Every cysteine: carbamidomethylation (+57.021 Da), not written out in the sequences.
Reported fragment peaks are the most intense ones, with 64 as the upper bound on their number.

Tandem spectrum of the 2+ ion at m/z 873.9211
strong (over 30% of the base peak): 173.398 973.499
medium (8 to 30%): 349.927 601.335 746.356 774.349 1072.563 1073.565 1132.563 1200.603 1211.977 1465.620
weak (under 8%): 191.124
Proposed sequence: MATDQQVPTEVVTGDR - tentative, 60%
Marked peaks: b7 (774.349), y9 (973.499), y10 (1072.563), y10 M+1 (1073.565), y11 (1200.603)

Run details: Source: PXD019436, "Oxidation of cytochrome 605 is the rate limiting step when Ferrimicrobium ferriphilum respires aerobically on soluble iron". The material is from Ferrimicrobium acidiphilum DSM 19497. Recorded for this sample: run type: fraction series; strain: DSM 19497; material: cells; fraction: basic reverse phase fraction 05. Digest: trypsin. Recorded with HCD fragmentation (instrument: Orbitrap Fusion).